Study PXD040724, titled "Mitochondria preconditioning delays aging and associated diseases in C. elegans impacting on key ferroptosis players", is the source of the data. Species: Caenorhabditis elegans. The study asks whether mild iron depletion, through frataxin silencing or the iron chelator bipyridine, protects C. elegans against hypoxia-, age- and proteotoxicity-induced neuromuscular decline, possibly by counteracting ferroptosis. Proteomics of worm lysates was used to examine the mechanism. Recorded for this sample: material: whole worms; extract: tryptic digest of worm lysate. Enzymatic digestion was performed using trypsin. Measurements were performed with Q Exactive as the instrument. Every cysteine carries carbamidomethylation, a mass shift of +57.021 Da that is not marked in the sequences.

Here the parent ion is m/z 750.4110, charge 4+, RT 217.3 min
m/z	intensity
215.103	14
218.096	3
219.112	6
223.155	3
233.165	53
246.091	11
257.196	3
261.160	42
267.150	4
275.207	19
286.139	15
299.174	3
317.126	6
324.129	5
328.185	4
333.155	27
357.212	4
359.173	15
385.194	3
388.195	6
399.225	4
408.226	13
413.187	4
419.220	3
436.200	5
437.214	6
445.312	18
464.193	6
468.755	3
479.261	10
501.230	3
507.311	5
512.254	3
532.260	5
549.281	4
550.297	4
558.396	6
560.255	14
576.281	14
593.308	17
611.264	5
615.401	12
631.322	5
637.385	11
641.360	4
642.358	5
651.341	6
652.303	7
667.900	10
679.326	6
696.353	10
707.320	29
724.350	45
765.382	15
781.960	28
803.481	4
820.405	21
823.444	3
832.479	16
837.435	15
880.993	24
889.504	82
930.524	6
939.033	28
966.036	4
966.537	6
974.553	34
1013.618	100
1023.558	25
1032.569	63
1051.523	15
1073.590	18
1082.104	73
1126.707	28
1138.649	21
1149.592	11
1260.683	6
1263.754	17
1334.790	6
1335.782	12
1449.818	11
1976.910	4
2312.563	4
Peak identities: 275.21 = y2, 445.31 = y4, 558.40 = y5, 803.48 = y7, 1013.62 = y9, 507.31 = y9^2+, 1126.71 = y10, 1263.75 = y11, 1334.79 = y12, 667.90 = y12^2+, 1449.82 = y13, 781.96 = y14^2+, 832.48 = y15^2+, 889.50 = y16^2+, 939.03 = y17^2+, 974.55 = y18^2+, 1260.68 = y23^2+, 261.16 = b2, 408.23 = b3, 479.26 = b4, 593.31 = b5, 724.35 = b6, 837.44 = b7, 1051.52 = b9, 257.20 = y2-18, 880.99 = y16-17^2+, 930.52 = y17-17^2+, 966.04 = y18-17^2+, 1023.56 = y19-17^2+, 576.28 = b5-17, 707.32 = b6-17, 820.41 = b7-17, 233.17 = a2, 696.35 = a6, 215.10 = int(VD), 218.10 = int(NM-28), 219.11 = int(FA), 246.09 = int(NM), 286.14 = int(VDA), 317.13 = int(ANM), 324.13 = int(DAH), 328.19 = int(IVD), 333.16 = int(FAN), 359.17 = int(NMI), 399.23 = int(IVDA), 437.21 = int(LDAH), 464.19 = int(FANM), 966.54 = y18-17^2+ isotope
Candidate peptides:
1. LFFANMIVDAVNTLDAHLPLNMIGIKK: firm, 99%
Formula: C138H224N34O36S2 | Calculated monoisotopic mass: 2997.6184 Da | Backbone bonds with an ion: 20 of 26 | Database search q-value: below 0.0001 | Protein's organism: Caenorhabditis elegans | Precursor neutral mass: 2997.615 Da | Residues whose order the peaks leave open: L1-F2, V8-D9, P19-L20, N21-M22, G24-I25